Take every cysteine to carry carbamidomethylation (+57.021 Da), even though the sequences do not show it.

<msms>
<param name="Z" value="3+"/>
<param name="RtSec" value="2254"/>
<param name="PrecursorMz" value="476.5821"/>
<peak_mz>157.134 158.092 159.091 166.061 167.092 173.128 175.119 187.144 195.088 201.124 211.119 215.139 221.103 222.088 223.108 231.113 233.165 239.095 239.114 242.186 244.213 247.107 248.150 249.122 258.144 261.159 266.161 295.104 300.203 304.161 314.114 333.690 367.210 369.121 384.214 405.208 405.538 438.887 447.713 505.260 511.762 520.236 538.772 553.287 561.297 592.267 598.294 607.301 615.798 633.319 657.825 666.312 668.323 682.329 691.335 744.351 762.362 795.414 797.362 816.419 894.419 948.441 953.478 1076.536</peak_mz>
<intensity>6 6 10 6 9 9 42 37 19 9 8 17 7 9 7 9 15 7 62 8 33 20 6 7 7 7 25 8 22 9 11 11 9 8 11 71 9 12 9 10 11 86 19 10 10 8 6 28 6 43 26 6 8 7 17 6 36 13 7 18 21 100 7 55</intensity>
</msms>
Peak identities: 158.09 [y_1-NH3]; 159.09 [imm. W]; 175.12 [y_1]; 187.14 [a_2]; 211.12 [TH-CO internal]; 215.14 [b_2]; 221.10 [TH-H2O internal]; 239.11 [TH internal]; 266.16 [HK internal]; 304.16 [y_2]; 333.69 [b_5²⁺]; 367.21 [THK internal]; 405.21 [y_3]; 438.89 [y_10³⁺]; 520.24 [y_4]; 538.77 [y_8²⁺]; 553.29 [THKW internal]; 598.29 [y_9-H2O²⁺]; 607.30 [y_9²⁺]; 633.32 [y_5]; 657.83 [y_10²⁺]; 744.35 [y_6-H2O]; 762.36 [y_6]; 795.41 [b_6]; 948.44 [y_7]; 1076.54 [y_8]
Top candidate: ITHKWEIDTER [99%]
Modified residues: none | Formula: C63H98N18O20 | Monoisotopic mass: 1426.7205 Da | Error: +2.8 ppm | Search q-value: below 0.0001 | Measured neutral mass: 1426.724 Da

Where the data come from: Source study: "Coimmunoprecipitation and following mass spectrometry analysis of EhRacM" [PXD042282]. Sampled organism(s): Entamoeba histolytica HM-1:IMSS. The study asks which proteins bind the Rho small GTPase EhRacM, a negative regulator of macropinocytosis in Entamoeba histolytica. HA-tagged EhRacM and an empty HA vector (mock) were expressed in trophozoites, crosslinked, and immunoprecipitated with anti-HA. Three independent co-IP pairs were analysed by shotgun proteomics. Sample details: strain: HM-1:IMSS; material: trophozoites; genotype: empty vector (pEhEx-HA mock); treatment: DSP crosslinking; medium: BIS medium; extract: anti-HA co-immunoprecipitation eluate. Digestion protease: trypsin. Data acquired on Orbitrap Fusion Lumos.